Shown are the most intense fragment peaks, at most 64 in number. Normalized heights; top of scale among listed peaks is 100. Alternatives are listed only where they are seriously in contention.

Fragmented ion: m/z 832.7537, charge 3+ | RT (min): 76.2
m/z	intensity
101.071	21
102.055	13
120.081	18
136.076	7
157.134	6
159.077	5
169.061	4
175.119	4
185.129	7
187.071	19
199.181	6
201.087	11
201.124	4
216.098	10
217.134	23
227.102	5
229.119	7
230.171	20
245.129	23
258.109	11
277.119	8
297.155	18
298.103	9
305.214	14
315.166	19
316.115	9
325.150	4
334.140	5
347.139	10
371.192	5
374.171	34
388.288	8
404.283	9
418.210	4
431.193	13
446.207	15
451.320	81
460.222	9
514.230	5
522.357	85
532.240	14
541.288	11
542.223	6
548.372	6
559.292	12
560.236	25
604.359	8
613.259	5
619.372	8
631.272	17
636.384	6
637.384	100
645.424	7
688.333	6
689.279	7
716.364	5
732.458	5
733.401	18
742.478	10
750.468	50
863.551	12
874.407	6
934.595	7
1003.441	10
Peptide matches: {"VSQMIEDAEPFEGEALLDAK[+304.2071]": 0.99}
Mods: a TMTpro tag on K20; Formula: C103[13C]7H175N23[15N]2O38S; Theoretical neutral mass: 2495.2426 Da; Mass error: -1.3 ppm; Measured neutral mass: 2495.239 Da
Peak identities:
637.384: y3
522.357: y2
451.320: y1
750.468: y4
374.171: internal-EPF
560.236: internal-PFEGE
245.129: internal-PF
217.134: internal-PF-CO
101.071: immonium Q
315.166: b3
187.071: internal-DA
297.155: b3-H2O
120.081: immonium F
631.272: internal-PFEGEA
446.207: b4
305.214: tag ion
102.055: immonium E
431.193: internal-PFEG
863.551: y5
559.292: b5
258.109: internal-GEA
201.087: internal-AE
216.098: internal-SQ
1003.441: b9
347.139: internal-SQM
316.115: internal-EDA
460.222: internal-SQMI
298.103: internal-EDA-H2O
277.119: internal-FE
619.372: y3-H2O
934.595: y6
185.129: internal-AL
229.119: internal-LD
688.333: b6
157.134: internal-AL-CO
334.140: internal-FEG
732.458: y4-H2O
227.102: internal-EP
159.077: internal-DA-CO
371.192: internal-GEAL
418.210: a4
201.124: internal-LD-CO

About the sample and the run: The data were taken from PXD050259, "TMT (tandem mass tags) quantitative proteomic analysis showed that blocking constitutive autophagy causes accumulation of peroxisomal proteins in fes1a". Sample organism: Arabidopsis thaliana. Conditions of this sample: material: seedlings; medium: MS solid medium. The proteins were cleaved with trypsin. Note that the data were acquired on Q Exactive HF with HCD fragmentation.